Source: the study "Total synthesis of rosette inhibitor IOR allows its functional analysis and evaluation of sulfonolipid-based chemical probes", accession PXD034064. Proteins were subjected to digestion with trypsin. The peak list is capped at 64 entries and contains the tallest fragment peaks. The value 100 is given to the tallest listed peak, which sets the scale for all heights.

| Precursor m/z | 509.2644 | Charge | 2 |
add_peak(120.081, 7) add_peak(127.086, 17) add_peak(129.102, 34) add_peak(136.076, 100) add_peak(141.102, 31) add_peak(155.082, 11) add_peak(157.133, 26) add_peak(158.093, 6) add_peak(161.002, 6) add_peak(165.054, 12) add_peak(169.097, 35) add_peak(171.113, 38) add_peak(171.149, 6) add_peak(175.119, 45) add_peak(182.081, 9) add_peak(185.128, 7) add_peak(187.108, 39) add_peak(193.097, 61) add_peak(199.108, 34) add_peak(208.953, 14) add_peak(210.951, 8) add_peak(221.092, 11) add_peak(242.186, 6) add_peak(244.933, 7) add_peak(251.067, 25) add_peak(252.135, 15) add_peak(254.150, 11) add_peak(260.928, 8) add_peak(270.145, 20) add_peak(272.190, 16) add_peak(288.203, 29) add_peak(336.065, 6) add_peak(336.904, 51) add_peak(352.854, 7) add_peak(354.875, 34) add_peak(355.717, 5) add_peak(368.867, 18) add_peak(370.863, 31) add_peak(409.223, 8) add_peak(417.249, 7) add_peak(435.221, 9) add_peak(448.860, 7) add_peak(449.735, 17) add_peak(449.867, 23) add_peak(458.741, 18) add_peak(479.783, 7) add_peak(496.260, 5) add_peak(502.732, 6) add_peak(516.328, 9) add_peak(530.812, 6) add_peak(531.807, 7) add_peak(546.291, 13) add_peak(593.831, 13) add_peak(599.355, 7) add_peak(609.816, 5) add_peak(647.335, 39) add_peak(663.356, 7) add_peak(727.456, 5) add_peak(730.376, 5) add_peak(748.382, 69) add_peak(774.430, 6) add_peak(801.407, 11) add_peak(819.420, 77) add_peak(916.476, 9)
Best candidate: TPATTEELR
Reliability: high, 99%
Modifications: none
Elemental formula: C42H72N12O17
Monoisotopic mass: 1016.5138 Da
Error: +0.4 ppm
Share of listed intensity explained: 36%
Cleavages seen: 8 of 8
Observed mass: 1016.514 Da
Fragment assignments: y1 175.119, y2 288.203, y3 417.249, y4 546.291, y5 647.335, y6 748.382, y7 819.420, y8 916.476, y8²⁺ 458.741, b2 199.108, b3 270.145, y1-NH3 158.093, y6-H2O 730.376, y7-H2O 801.407, y8-H2O²⁺ 449.735, b3-H2O 252.135, a2 171.113